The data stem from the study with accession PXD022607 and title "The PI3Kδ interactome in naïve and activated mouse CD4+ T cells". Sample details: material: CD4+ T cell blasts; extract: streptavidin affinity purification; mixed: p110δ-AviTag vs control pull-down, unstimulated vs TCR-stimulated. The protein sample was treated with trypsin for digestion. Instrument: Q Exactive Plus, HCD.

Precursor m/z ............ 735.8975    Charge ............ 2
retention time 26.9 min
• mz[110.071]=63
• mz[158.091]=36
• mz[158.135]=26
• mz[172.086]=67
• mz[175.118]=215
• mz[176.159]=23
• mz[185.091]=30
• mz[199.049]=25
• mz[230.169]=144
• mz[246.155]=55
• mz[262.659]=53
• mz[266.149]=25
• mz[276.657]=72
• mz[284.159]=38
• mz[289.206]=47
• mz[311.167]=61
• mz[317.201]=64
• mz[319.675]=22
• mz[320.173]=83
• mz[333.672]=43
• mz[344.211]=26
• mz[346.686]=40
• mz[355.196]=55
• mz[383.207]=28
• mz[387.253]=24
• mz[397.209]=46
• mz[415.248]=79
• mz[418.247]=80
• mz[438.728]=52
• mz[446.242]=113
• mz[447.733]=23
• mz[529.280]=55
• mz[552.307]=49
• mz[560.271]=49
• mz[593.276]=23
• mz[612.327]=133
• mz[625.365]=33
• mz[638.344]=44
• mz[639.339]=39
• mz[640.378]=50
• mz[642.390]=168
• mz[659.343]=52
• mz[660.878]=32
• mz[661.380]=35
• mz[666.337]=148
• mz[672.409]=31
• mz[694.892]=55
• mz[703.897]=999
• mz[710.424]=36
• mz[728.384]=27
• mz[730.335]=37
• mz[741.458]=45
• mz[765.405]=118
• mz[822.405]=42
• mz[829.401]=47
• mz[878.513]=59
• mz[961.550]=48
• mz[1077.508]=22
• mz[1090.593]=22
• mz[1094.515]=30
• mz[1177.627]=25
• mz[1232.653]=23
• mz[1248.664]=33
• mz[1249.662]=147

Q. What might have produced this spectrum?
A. [+229.1629]-SEM[+15.9949]HVPSVALR
Reliability: 0.99

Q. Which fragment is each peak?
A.
- 175.118: y1
- 642.390: y6
- 741.458: y7
- 878.513: y8
- 317.201: b1
- 446.242: b2
- 593.276: b3
- 730.335: b4
- 829.401: b5
- 158.091: y1-NH3
- 625.365: y6-NH3
- 961.550: y9-CH4SO
- 1090.593: y10-CH4SO
- 529.280: b3-CH4SO
- 666.337: b4-CH4SO
- 765.405: b5-CH4SO
- 289.206: a1
- 418.247: a2
- 703.897: parent-CH4SO++
- 266.149: internal-VPS-H2O
- 284.159: internal-VPS
- 355.196: internal-PSVA
- 110.071: imm H
- 230.169: intact tag

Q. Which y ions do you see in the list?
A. y1, y6, y7 and y8.

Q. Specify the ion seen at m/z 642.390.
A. mz=642.390; ion=y6; description=the last 6 residues (PSVALR), charge 1+